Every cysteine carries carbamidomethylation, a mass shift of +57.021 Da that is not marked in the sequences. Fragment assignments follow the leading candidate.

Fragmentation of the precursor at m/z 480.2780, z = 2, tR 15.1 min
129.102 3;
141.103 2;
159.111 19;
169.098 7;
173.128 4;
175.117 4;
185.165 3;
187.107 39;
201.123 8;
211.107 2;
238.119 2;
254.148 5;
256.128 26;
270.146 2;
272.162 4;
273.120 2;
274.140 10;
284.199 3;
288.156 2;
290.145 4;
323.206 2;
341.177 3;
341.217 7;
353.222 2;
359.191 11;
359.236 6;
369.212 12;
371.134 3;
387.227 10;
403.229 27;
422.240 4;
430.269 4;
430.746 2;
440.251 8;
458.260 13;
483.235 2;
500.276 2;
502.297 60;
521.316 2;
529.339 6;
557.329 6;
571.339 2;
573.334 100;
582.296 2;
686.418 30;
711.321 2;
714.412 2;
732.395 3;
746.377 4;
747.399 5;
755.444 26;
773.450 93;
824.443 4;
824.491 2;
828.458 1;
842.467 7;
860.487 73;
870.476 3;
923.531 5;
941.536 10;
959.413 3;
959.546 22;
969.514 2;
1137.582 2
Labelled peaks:
175.117	y1
290.145	y2
403.229	y3
502.297	y4
573.334	y5
686.418	y6
773.450	y7
860.487	y8
430.746	y8++
187.107	b2
274.140	b3
387.227	b4
458.260	b5
557.329	b6
273.120	y2-NH3
755.444	y7-H2O
842.467	y8-H2O
169.098	b2-H2O
256.128	b3-H2O
369.212	b4-H2O
440.251	b5-H2O
159.111	a2
959.546	precursor
173.128	int. SL-CO
201.123	int. SL
254.148	int. SLA-H2O
270.146	int. SSL-H2O
272.162	int. SLA
284.199	int. LAV
288.156	int. SSL
359.191	int. SSLA
Putative IDs:
* VSSLAVIDR - 0.99
Elemental formula: C41H74N12O14 | Monoisotopic mass: 958.5447 Da | Error: -3.4 ppm | Matched intensity: 85% | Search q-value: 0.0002 | Stretches of unproven order: none

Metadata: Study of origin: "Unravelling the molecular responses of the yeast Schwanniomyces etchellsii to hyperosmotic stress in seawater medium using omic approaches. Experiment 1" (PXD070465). Proteolysis: trypsin. Source instrument: TripleTOF 6600+.